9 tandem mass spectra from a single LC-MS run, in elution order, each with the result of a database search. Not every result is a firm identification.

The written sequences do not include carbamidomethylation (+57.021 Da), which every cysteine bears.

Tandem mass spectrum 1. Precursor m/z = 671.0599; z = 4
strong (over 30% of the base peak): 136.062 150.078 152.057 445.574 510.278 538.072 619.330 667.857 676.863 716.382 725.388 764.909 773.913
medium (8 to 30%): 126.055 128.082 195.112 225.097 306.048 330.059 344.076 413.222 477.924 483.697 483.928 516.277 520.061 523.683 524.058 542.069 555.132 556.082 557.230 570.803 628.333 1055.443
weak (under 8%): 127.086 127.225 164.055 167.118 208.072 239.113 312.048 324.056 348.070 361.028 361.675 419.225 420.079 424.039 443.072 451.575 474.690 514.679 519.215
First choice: SHSGTSPDNT[+79.9663]APPPPPPRPQPSHSR
Probability correct: 0.25
Alternatives: SHSGTS[+79.9663]PDNTAPPPPPPRPQPSHSR, probability 0.20; SHS[+79.9663]GTSPDNTAPPPPPPRPQPSHSR, probability 0.20; SHSGTSPDNTAPPPPPPRPQPSHS[+79.9663]R, probability 0.10; something else, probability 0.25
The site of the modification is ambiguous.
What each peak is (top candidate): 167.118 internal-PP-CO, 195.112 internal-PP, 225.097 b2+, 419.225 y11+++, 451.575 y12+++, 483.697 b10-H3PO4++, 483.928 y13+++, 516.277 y14+++, 519.215 b11-H3PO4++, 523.683 b10-H2O++, 557.230 b6+, 570.803 y10-H2O++, 619.330 y11-H2O++, 628.333 y11++, 667.857 y12-H2O++, 676.863 y12++, 716.382 y13-H2O++, 725.388 y13++, 764.909 y14-H2O++, 773.913 y14++

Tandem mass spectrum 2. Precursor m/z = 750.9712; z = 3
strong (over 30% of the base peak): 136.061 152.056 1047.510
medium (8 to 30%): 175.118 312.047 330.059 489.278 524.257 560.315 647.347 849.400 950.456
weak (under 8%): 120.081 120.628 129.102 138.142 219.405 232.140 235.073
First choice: M[+15.9949]SPMGTASGSNS[+79.9663]PTSDSASVQR
Probability correct: 0.30
Alternatives: M[+15.9949]SPMGTASGS[+79.9663]NSPTSDSASVQR, probability 0.15; M[+15.9949]SPMGTAS[+79.9663]GSNSPTSDSASVQR, probability 0.15; M[+15.9949]S[+79.9663]PMGTASGSNSPTSDSASVQR, probability 0.10; something else, probability 0.30
The site of the modification is ambiguous.
What each peak is (top candidate): 175.118 y1+, 235.073 b2+, 489.278 y4+, 524.257 y10++, 560.315 y5+, 647.347 y6+, 849.400 y8+, 950.456 y9+, 1047.510 y10+

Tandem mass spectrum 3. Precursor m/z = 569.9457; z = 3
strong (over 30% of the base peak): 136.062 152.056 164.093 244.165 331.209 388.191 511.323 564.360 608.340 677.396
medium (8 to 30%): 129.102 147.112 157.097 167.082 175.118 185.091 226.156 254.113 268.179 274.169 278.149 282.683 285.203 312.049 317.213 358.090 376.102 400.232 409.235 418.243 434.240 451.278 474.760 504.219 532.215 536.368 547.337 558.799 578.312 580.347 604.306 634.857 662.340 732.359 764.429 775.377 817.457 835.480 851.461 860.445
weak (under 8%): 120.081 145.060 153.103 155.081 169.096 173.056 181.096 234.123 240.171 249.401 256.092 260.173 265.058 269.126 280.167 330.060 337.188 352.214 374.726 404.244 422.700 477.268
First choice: KRPS[+79.9663]LPSSPS[+79.9663]PGLPK
Probability correct: 0.99
Alternatives: none close
Modified residues: phosphorylation on S4 and phosphorylation on S10 | Theoretical neutral mass: 1706.8158 Da | Matched intensity: 54% | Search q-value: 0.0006 | Protein: Transforming growth factor beta-1-induced transcript 1 protein (TGFB1I1, O43294) | Location: 134-148
What each peak is: 129.102 y1-H2O+, 147.112 y1+, 155.081 internal-PG, 157.097 internal-PS-CO, 167.082 internal-PS-H2O, 185.091 internal-PS, 226.156 y2-H2O+, 244.165 y2+, 265.058 internal-PS[+79.9663], 268.179 b2-NH3+, 282.683 b5-H3PO4++, 285.203 b2+, 331.209 b6-H3PO4++, 374.726 b7-H3PO4++, 388.191 y7++, 418.243 b8-H3PO4++, 422.700 y8-H2O++, 451.278 b4-H3PO4+, 474.760 y10-H3PO4++, 511.323 y5+, 532.215 internal-PS[+79.9663]PGL, 564.360 b5-H3PO4+, 580.347 y6-H3PO4+, 662.340 b5+, 677.396 y7-H3PO4+, 764.429 y8-H3PO4+, 775.377 y7+, 835.480 b8-H3PO4+, 851.461 y9-H3PO4+

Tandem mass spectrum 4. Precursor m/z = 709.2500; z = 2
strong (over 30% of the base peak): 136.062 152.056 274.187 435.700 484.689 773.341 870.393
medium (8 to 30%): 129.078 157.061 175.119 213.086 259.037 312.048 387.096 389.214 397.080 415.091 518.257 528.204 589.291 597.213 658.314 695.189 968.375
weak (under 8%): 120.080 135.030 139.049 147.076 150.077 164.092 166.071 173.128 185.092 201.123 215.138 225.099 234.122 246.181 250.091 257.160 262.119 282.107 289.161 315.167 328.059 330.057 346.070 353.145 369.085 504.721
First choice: CDSSPDS[+79.9663]AEDVR
Probability correct: 0.99
Alternatives: none close
Modified residues: phosphorylation on S7 | Theoretical neutral mass: 1416.4865 Da | Matched intensity: 61% | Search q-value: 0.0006
What each peak is: 175.119 y1+, 185.092 internal-SP, 213.086 internal-PD, 257.160 y2-NH3+, 274.187 y2+, 389.214 y3+, 435.700 y8-H3PO4++, 484.689 y8++, 518.257 y4+, 528.204 y9++, 589.291 y5+, 658.314 y6-H3PO4+, 695.189 internal-PDS[+79.9663]AED, 773.341 y7-H3PO4+, 870.393 y8-H3PO4+, 968.375 y8+

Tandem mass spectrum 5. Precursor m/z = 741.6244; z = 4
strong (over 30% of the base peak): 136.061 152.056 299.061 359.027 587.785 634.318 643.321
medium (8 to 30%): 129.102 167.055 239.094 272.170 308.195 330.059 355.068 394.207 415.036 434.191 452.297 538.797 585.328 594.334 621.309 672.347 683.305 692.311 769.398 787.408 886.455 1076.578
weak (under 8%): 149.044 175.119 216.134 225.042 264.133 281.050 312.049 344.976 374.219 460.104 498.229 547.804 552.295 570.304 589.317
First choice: VSKPSQLQAHTPASQQT[+79.9663]PPLPPYASPR
Probability correct: 0.45
Alternatives: VSKPSQLQAHTPAS[+79.9663]QQTPPLPPYASPR, probability 0.10; something else, probability 0.45
The site of the modification is ambiguous.
What each peak is (top candidate): 175.119 y1+, 272.170 y2+, 308.195 internal-PPL, 394.207 y7++, 538.797 b10++, 547.804 y10++, 589.317 b11++, 672.347 y6-H2O+, 769.398 y7-H2O+, 787.408 y7+, 886.455 b17-H3PO4++, 1076.578 b10+

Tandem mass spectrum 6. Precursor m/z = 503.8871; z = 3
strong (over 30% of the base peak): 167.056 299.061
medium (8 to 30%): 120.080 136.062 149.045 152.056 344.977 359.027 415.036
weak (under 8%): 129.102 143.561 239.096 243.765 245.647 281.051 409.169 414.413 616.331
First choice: KKTEY[+79.9663]MNVCEK
Probability correct: 0.45
Alternatives: KKT[+79.9663]EYMNVCEK, probability 0.15; something else, probability 0.40
The site of the modification is ambiguous.
What each peak is (top candidate): 129.102 b2++

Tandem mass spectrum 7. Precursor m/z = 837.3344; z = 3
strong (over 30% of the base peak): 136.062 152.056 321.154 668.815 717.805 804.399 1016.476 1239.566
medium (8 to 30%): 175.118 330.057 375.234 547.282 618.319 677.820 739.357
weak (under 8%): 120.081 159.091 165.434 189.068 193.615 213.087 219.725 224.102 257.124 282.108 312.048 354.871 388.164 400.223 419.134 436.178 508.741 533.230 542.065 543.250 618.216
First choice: MGAQQDDGSDAPPGS[+79.9663]PDWAGDVTR
Probability correct: 0.90
Alternatives: none close
Modified residues: phosphorylation on S15 | Theoretical neutral mass: 2508.9853 Da | Matched intensity: 64% | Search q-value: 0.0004 | Protein: Rho guanine nucleotide exchange factor 17 (ARHGEF17, Q96PE2) | Location: 605-628
What each peak is: 159.091 immonium W, 175.118 y1+, 189.068 b2+, 213.087 internal-PD, 257.124 internal-QQ, 375.234 y3+, 388.164 b4+, 419.134 internal-PPGS[+79.9663], 508.741 y9++, 543.250 y10-H3PO4++, 547.282 y5+, 618.319 y6+, 668.815 y13-H3PO4++, 717.805 y13++, 804.399 y7+, 1016.476 y9+, 1239.566 y12-H3PO4+

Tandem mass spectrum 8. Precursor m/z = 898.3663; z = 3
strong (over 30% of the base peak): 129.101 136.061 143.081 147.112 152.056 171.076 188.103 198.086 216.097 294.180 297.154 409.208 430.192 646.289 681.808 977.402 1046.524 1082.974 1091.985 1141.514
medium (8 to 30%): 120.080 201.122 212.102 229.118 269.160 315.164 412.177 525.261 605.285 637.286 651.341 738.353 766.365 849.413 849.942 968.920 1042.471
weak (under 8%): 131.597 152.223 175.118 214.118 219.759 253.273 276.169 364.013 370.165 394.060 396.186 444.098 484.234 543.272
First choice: NTVDLVTTCHIHS[+79.9663]S[+79.9663]SDDEIDFK
Probability correct: 0.35
Alternatives: NTVDLVTTCHIHS[+79.9663]SS[+79.9663]DDEIDFK, probability 0.30; NTVDLVTTCHIHSS[+79.9663]S[+79.9663]DDEIDFK, probability 0.20; something else, probability 0.15
The site of the modification is ambiguous.
Protein: Serine/threonine-protein phosphatase 6 regulatory subunit 3 (PPP6R3, Q5H9R7) | Location: 511-532
What each peak is (top candidate): 120.080 immonium F, 129.101 y1-H2O+, 147.112 y1+, 188.103 a2+, 198.086 b2-H2O+, 201.122 internal-TV, 216.097 b2+, 229.118 internal-DL, 276.169 y2-H2O+, 294.180 y2+, 297.154 b3-H2O+, 315.164 b3+, 409.208 y3+, 412.177 b4-H2O+, 430.192 b4+, 525.261 b5-H2O+, 543.272 b5+, 651.341 y5+, 766.365 y6+, 1141.514 b10+

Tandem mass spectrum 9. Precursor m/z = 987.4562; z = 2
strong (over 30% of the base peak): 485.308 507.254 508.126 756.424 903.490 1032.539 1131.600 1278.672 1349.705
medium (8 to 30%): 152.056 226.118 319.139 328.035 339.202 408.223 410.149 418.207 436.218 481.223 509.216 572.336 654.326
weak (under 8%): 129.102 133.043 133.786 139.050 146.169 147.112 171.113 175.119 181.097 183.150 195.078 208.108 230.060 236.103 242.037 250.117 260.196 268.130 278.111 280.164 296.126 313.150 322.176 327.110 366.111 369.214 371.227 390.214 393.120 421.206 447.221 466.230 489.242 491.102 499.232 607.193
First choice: CS[+79.9663]PTVAFVEFPSSPQLK
Probability correct: 0.99
Alternatives: none close
Modified residues: phosphorylation on S2 | Theoretical neutral mass: 1972.9006 Da | Matched intensity: 69% | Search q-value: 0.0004 | Protein: LIM and calponin homology domains-containing protein 1 (LIMCH1, Q9UPQ0) | Location: 669-685
What each peak is: 129.102 y1-H2O+, 133.043 a1+, 147.112 y1+, 171.113 internal-VA, 226.118 internal-PQ, 230.060 b2-H3PO4+, 260.196 y2+, 313.150 internal-SPQ, 327.110 b3-H3PO4+, 328.035 b2+, 339.202 internal-PQL, 369.214 internal-PTVA, 371.227 y3-NH3+, 447.221 internal-AFVE, 485.308 y4+, 508.126 b4-H2O+, 572.336 y5+, 607.193 b5-H2O+, 756.424 y7+, 903.490 y8+, 1032.539 y9+, 1131.600 y10+, 1278.672 y11+, 1349.705 y12+

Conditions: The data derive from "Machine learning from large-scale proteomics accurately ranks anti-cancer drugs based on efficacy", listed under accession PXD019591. Material from Homo sapiens was analysed. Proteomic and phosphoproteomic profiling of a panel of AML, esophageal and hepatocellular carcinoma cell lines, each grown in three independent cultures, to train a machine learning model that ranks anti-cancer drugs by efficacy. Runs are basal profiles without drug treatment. Urea lysis, trypsin digestion, Oasis HLB desalting, TiO2 phosphopeptide enrichment; LC-MS/MS on Dionex UltiMate 3000 with Q Exactive Plus, 60 min gradient, data-dependent HCD acquisition. Conditions of this sample: material: cancer cell line. Proteins were cut into peptides with trypsin. Source instrument: Q Exactive Plus.